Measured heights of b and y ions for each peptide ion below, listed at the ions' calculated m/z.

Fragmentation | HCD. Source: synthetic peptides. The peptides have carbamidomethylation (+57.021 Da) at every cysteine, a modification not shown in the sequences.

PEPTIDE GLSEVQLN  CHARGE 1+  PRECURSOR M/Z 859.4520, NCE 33
133.061 100 y1
171.113 25 b2
246.145 43 y2
258.145 29 b3
374.203 35 y3
387.187 76 b4
486.256 79 b5
614.314 43 b6
727.398 36 b7

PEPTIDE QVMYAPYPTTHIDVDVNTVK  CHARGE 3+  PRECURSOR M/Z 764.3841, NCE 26
147.113 3 y1
228.134 17 b2
359.175 9 b3
522.238 2 b4
560.340 5 y5
570.306 5 y10^2
593.275 5 b5
620.830 2 y11^2
675.367 2 y6
719.880 57 y13^2
774.436 3 y7
801.412 12 y14^2
849.938 100 y15^2
885.457 43 y16^2
889.463 11 y8
966.989 25 y17^2
1002.547 5 y9
1023.485 3 b18^2
1032.509 48 y18^2
1082.043 3 y19^2
1139.605 8 y10
1438.754 6 y13

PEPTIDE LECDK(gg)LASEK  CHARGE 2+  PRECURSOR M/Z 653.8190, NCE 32
147.113 32 y1
243.134 41 b2
276.155 18 y2
363.187 51 y3
403.165 11 b3
434.225 57 y4
518.192 17 b4
532.756 35 y8^2
547.309 44 y5
760.329 9 b5
789.446 25 y6
873.413 8 b6
904.473 41 y7
944.451 9 b7
1064.504 100 y8
1193.547 26 y9

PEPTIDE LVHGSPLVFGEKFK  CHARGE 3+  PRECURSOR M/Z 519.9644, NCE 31
147.113 5 y1
213.160 3 b2
294.181 12 y2
296.166 26 b6^2
304.674 3 y5^2
350.219 12 b3
352.708 4 b7^2
378.208 42 y6^2
402.242 3 b8^2
407.240 4 b4
422.276 11 y3
427.742 7 y7^2
494.272 28 b5
532.811 6 y9^2
551.319 7 y4
591.325 25 b6
604.837 5 y11^2
608.340 61 y5
673.367 19 y12^2
704.409 78 b7
722.901 1 y13^2
755.409 100 y6
803.477 24 b8
854.477 24 y7
967.561 3 y8
1064.614 4 y9

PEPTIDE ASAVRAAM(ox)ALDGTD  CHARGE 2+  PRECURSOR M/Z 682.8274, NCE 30
134.045 11 y1
159.076 32 b2
230.114 18 b3
235.092 53 y2
292.114 16 y3
387.700 12 b8^2
407.141 15 y4
423.219 15 b9^2
520.225 6 y5
537.274 7 b11^2
556.320 22 b6
565.785 8 b12^2
591.262 7 y6
616.309 17 b13^2
627.357 10 b7
774.393 44 b8
845.430 45 b9
958.514 100 b10
1073.541 71 b11
1130.562 43 b12

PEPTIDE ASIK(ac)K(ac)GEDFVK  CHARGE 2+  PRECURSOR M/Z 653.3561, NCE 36
147.113 37 y1
159.076 14 b2
246.181 24 y2
272.160 5 b3
393.250 25 y3
442.266 9 b4
508.277 26 y4
517.779 25 y8^2
612.372 3 b5
637.319 9 y5
694.341 97 y6
864.446 100 y7
1034.552 60 y8
1147.636 9 y9

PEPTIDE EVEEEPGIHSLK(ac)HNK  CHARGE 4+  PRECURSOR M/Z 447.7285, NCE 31
147.113 6 y1
229.118 7 b2
261.156 15 y2
302.503 2 y7^3
358.161 2 b3
359.205 5 y9^3
384.722 6 y6^2
391.556 49 y10^3
398.215 14 y3
453.251 31 y7^2
487.203 2 b4
509.793 6 y8^2
538.304 34 y9^2
568.320 12 y4
586.830 100 y10^2
651.352 2 y11^2
681.404 6 y5
768.436 21 y6
905.495 11 y7

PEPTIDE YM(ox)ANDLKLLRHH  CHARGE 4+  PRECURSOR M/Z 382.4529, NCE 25
156.077 42 y1
281.664 1 y4^2
293.136 1 y2
306.199 100 y7^3
311.106 13 b2
338.206 25 y5^2
344.542 1 y8^3
382.143 3 b3
382.556 7 y9^3
402.254 36 y6^2
406.235 57 y10^3
449.237 6 y3
455.247 40 y11^3
457.912 14 b11^3
458.796 16 y7^2
496.186 2 b4
516.309 15 y8^2
562.321 6 y4
573.331 25 y9^2
608.849 11 y10^2
611.213 17 b5
617.834 2 b10^2
675.405 5 y5

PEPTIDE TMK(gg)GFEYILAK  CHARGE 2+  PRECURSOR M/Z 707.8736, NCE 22
147.113 4 y1
218.150 9 y2
233.095 8 b2
331.234 9 y3
444.318 3 y4
475.233 45 b3
532.255 3 b4
591.830 100 y9^2
607.381 5 y5
657.350 11 y10^2
736.424 7 y6
808.366 2 b6
883.492 6 y7
940.514 64 y8
971.429 2 b7
1084.513 8 b8
1182.652 18 y9
1197.597 7 b9
1268.634 5 b10